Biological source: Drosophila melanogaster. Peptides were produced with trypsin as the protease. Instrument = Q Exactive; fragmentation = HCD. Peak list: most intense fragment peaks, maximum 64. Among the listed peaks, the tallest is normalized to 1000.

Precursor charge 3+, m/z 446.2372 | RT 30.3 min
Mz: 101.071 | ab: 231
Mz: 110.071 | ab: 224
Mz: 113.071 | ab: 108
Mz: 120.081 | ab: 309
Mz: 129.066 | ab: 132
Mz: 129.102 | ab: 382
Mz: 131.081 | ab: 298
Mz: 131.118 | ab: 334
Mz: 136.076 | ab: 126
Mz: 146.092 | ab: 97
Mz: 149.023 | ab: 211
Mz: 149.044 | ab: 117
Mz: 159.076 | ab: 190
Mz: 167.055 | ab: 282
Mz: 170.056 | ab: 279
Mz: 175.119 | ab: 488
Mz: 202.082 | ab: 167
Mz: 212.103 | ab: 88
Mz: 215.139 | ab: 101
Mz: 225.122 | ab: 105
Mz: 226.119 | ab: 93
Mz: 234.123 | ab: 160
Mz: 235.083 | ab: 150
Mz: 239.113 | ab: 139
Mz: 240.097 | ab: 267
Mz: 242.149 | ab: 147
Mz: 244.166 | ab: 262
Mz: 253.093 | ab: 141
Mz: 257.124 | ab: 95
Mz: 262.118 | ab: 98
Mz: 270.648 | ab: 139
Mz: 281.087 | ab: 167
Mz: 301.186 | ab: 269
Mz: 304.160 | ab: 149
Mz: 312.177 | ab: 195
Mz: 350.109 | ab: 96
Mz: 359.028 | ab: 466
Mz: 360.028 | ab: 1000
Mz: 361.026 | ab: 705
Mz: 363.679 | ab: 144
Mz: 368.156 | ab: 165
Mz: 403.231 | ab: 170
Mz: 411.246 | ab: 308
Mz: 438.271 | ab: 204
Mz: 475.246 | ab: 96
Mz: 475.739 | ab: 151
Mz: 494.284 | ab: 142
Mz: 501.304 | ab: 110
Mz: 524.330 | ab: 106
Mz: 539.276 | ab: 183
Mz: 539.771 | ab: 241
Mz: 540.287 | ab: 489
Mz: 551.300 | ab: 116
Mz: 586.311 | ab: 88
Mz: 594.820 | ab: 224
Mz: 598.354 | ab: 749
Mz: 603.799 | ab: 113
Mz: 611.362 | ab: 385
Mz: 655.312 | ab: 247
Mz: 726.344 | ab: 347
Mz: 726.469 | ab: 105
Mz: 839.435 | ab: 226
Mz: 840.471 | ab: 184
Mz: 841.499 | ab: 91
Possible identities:
  LQQQLADHVER	0.99
Formula: C56H93N19O19; Error: +0.2 ppm; Explained intensity: 27%; Bond coverage: 8 of 10; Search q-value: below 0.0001; From protein: Protein kibra (kibra, Q9VFG8); Residues: 354-364; Measured neutral mass: 1335.690 Da
Annotated peaks: 540.287 (y4), 175.119 (y1), 726.344 (y6), 655.312 (y5), 539.771 (y9-NH3^2), 101.071 (Imm-Q), 839.435 (y7), 110.071 (Imm-H), 539.276 (y9-H2O^2), 403.231 (y3), 475.739 (y8-NH3^2), 304.160 (y2), 242.149 (b2), 363.679 (y6^2), 270.648 (y4^2), 603.799 (y10-NH3^2), 225.122 (b2-NH3), 475.246 (y8-H2O^2)